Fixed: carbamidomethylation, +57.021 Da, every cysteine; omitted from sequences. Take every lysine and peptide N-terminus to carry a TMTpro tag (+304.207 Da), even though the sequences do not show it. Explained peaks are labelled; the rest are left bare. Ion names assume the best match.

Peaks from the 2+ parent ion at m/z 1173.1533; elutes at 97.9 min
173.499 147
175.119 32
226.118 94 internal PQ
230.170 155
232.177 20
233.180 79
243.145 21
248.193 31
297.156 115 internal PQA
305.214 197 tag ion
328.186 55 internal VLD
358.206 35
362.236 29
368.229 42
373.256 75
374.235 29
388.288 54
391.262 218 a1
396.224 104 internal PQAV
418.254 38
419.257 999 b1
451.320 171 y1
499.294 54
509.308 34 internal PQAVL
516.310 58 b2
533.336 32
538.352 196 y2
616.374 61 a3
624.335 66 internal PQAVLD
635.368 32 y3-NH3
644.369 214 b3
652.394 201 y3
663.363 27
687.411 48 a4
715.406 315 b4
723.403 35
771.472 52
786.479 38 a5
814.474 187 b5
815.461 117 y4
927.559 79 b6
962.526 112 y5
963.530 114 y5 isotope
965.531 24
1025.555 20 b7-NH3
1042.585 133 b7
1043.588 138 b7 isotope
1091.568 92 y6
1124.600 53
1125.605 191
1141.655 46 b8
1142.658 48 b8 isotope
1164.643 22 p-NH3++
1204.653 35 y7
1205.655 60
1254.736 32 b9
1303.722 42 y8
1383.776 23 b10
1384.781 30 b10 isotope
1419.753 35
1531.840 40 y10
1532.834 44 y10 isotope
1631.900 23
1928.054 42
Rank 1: NPQAVLDVLEFYNSK (near certain)
Modified residues: only the fixed ones
Calculated monoisotopic mass: 2344.2924 Da
Explained intensity: 76%
Precursor neutral mass: 2344.292 Da
Stretches of unproven order: none

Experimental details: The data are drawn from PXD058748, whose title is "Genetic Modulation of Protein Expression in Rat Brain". The sample originates from Rattus norvegicus. Proteins were proteolysed with trypsin. The measurements used Orbitrap Fusion as the mass spectrometer and HCD for fragmentation.